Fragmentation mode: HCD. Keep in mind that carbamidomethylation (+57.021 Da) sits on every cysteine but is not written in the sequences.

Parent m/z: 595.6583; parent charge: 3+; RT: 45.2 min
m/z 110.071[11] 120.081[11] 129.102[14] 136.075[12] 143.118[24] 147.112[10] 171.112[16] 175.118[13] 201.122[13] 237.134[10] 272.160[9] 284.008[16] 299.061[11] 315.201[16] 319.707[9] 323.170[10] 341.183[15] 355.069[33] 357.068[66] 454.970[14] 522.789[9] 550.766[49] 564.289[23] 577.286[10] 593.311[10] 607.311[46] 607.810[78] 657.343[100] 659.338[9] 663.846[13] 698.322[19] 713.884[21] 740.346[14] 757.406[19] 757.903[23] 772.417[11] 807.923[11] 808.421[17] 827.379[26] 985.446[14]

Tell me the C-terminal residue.
Residue: arginine (R).

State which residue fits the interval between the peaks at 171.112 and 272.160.
The gap is 101.048, which matches threonine (T), residue mass 101.048.

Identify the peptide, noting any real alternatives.
1. GLTSIVSGTSEDLRPPR: fairly confident, 90%

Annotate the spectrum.
657.343 y12++; 607.810 y11++; 143.118 a2; 564.289 y10++; 713.884 y13++; 808.421 y15++ 13C; 171.112 b2; 341.183 b4-H2O; 175.118 y1; 807.923 y15++; 272.160 b3; 319.707 y5++

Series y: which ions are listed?
y1, y5, y10, y11, y12, y13 and y15.

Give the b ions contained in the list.
b2 and b3.